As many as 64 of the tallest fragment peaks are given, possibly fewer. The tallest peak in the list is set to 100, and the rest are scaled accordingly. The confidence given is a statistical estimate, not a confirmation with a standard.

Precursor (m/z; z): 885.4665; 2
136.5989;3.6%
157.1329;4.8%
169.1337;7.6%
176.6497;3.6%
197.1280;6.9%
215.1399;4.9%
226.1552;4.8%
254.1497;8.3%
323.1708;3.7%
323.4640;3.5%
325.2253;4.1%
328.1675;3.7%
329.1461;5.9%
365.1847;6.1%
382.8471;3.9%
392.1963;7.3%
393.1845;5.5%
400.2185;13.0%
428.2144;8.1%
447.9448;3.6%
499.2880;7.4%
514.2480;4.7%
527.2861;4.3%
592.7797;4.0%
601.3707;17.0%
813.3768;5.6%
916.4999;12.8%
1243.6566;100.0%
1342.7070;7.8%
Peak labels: 601.3707 -> y6, 916.4999 -> y8, 1243.6566 -> y11, 1342.7070 -> y12, 329.1461 -> b4, 428.2144 -> b5, 527.2861 -> b6, 499.2880 -> y9-H2O++, 400.2185 -> a5, 169.1337 -> internal PV-CO, 197.1280 -> internal PV, 254.1497 -> internal GPV, 514.2480 -> internal PMVW
First choice: SSGPVVPMVWEGLNAVK, probability 90%
Monoisotopic mass: 1768.9182 Da
Backbone bonds with an ion: 5 of 16
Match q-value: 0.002
Precursor neutral mass: 1768.918 Da
Specificity: one end was not made by the enzyme
Residues the ladder does not order: S1-P4, P7-V9, W10-E11, G12-K17

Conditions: The study covers Spodoptera frugiperda and Trichoplusia ni. Recorded for this sample: strain: High Five; material: cells; extract: tryptic peptides, high pH reversed-phase prefractionated; method: MaxQuant Andromeda peak list, HCD FTMS. Protease used: trypsin. The software merged each recognised isotope cluster into one peak at charge 1.